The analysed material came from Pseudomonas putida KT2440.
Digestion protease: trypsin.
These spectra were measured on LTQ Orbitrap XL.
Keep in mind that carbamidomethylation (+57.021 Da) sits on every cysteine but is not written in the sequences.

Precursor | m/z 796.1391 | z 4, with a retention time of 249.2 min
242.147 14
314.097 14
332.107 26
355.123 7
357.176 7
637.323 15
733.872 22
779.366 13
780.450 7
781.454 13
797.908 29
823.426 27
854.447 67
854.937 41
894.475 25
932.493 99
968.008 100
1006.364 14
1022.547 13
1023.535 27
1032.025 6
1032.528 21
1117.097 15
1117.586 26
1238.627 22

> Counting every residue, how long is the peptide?
Its length is 29 residues.

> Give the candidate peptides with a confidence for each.
DTDYGYAYGLQAGVIQDITDKASVELGYR
Conf.: 0.99
Runners-up: none in contention

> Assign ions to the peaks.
[(242.147, "int LQ"), (314.097, "b3-H2O"), (332.107, "b3"), (357.176, "int IQD"), (637.323, "y5"), (733.872, "y13 2+"), (797.908, "y14 2+"), (823.426, "y7"), (854.447, "y15 2+"), (894.475, "y8"), (932.493, "y17 2+"), (968.008, "y18 2+"), (1006.364, "b9"), (1022.547, "y9"), (1023.535, "y19-NH3 2+"), (1032.025, "y19 2+"), (1117.097, "y21 2+"), (1238.627, "y11")]

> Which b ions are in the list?
b3 and b9.

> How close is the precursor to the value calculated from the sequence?
The expected m/z is 796.1386, making the error +0.7 ppm.